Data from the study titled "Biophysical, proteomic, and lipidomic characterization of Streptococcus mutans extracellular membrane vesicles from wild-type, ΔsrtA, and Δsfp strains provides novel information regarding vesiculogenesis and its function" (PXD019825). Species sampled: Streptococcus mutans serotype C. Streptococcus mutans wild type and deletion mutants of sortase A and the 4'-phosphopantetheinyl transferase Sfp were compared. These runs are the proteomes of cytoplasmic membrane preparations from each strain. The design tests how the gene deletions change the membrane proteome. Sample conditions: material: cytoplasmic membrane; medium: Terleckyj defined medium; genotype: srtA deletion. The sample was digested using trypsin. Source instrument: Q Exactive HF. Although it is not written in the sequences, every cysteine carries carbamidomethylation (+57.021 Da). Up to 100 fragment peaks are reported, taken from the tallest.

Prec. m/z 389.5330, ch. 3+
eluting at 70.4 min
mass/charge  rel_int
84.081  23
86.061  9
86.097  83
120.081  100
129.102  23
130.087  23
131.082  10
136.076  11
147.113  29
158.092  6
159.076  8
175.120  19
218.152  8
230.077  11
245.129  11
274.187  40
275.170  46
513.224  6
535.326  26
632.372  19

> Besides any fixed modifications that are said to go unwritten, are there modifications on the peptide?
Modifications to report: none.

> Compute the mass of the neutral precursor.
Subtract 1.00728 from the m/z and multiply the result by 3: 1165.577 Da.

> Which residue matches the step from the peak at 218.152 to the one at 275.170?
A gap of 57.018 fits glycine (G), residue mass 57.021.

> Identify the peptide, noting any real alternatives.
GTDNFPFLGAK
Confidence in the match: 99%

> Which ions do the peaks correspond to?
147.113: y1 | 218.152: y2 | 275.170: y3 | 535.326: y5 | 632.372: y6 | 159.076: b2 | 129.102: y1-H2O | 130.087: y1-NH3 | 131.082: a2 | 230.077: int. DN | 245.129: int. FP | 84.081: imm(K-NH3) | 86.097: imm(L/I) | 120.081: imm(F)

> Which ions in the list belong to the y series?
y1, y2, y3, y5 and y6.